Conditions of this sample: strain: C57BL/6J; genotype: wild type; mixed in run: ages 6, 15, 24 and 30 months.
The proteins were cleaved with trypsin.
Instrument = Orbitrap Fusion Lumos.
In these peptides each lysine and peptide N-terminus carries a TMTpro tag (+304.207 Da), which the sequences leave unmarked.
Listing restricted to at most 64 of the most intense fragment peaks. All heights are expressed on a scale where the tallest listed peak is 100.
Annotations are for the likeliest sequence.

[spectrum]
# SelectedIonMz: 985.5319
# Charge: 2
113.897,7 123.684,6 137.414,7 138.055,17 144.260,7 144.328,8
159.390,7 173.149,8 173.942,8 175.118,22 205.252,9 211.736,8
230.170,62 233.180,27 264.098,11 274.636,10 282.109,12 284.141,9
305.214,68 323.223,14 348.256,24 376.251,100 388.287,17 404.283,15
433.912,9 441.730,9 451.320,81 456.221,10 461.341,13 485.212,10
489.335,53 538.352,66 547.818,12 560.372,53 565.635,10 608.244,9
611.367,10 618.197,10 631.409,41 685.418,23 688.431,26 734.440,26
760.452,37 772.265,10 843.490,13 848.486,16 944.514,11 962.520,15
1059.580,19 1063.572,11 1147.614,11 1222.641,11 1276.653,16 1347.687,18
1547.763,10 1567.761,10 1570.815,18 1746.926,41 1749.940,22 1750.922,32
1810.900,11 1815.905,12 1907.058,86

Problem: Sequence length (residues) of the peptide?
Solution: The peptide has 12 residues.

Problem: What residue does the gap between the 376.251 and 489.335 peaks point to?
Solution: The spacing of 113.084 matches leucine or isoleucine (L/I), whose residue mass is 113.084.

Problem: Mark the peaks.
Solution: [(451.320, "y1 +K"), (538.352, "y2 +S"), (685.418, "y3 +F"), (848.486, "y4 +Y"), (962.520, "y5 +N"), (1063.572, "y6 +T"), (376.251, "b1 +A"), (489.335, "b2 +L"), (560.372, "b3 +A"), (631.409, "b4 +A"), (760.452, "b5 +E"), (944.514, "y5-H2O"), (843.490, "b6-CH4SO"), (348.256, "a1"), (461.341, "a2"), (305.214, "intact tag")]

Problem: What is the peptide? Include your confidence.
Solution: ALAAEM[+15.9949]TNYFSK
Estimated confidence: secure